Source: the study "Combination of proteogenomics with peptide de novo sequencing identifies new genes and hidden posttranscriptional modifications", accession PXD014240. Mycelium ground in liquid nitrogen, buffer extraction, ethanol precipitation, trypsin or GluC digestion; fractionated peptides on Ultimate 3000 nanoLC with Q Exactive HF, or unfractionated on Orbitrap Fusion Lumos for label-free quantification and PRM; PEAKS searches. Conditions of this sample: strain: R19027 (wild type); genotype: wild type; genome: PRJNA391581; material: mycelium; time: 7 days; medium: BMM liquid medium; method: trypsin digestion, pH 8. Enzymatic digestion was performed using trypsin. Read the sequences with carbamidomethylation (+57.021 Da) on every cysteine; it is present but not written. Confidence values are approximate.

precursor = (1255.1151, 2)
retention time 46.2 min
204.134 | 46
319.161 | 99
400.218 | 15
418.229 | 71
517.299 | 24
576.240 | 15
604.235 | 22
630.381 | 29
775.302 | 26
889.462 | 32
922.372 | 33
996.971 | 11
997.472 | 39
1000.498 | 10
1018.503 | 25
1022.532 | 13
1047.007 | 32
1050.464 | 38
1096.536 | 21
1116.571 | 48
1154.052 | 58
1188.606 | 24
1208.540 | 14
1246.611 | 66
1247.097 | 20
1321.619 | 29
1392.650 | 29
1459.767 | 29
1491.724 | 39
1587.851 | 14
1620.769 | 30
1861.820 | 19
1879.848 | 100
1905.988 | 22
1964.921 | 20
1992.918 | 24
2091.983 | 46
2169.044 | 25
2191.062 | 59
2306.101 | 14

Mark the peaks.
204.134 -> y2; 319.161 -> y3; 418.229 -> y4; 517.299 -> y5; 630.381 -> y6; 889.462 -> y9; 1018.503 -> y10; 1188.606 -> y12; 1459.767 -> y15; 1587.851 -> y16; 1905.988 -> y19; 604.235 -> b5; 775.302 -> b7; 922.372 -> b8; 1050.464 -> b9; 1208.540 -> b11; 1321.619 -> b12; 1392.650 -> b13; 1491.724 -> b14; 1620.769 -> b15; 1879.848 -> b18; 1992.918 -> b19; 996.971 -> b19^2; 2091.983 -> b20; 2191.062 -> b21; 2306.101 -> b22; 400.218 -> y4-H2O; 1000.498 -> y10-H2O; 1861.820 -> b18-H2O; 576.240 -> a5; 1246.611 -> precursor-NH3^2

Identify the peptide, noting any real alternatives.
#1 YDSTHGNFKGTIAVEGSDLVVN[+0.9840]GK (secure, 99%)